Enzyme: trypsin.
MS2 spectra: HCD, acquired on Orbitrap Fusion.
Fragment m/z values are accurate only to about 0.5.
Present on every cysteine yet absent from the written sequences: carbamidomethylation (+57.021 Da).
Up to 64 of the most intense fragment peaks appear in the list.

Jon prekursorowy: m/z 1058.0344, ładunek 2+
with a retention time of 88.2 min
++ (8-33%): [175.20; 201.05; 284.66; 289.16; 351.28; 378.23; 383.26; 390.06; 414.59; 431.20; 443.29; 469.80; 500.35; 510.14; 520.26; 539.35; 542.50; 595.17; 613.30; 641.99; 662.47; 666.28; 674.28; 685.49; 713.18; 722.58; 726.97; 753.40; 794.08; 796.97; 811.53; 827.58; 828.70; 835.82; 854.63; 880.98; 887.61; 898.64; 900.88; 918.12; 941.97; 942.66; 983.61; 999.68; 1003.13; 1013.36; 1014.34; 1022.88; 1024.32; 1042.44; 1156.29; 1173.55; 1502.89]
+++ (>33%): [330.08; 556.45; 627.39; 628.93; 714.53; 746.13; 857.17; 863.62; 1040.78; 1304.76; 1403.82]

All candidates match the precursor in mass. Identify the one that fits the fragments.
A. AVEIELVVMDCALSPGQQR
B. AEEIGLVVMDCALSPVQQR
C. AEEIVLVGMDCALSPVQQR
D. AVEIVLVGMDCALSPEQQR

B
Matched b and y ions per candidate: 4 for A, 18 for B, 15 for C and 5 for D.

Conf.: 0.99
Ions assigned: y5 = 627.39 | y6 = 714.53 | y12 = 1403.82 | b3 = 330.08 | y11 = 1304.76 | y18++ = 1022.88 | y7 = 827.58 | b4 = 443.29 | b9 = 942.66 | y8 = 898.64 | y1 = 175.20 | b6 = 613.30 | b5 = 500.35 | b8 = 811.53 | y13 = 1502.89 | y10 = 1173.55 | y7 M+1 = 828.70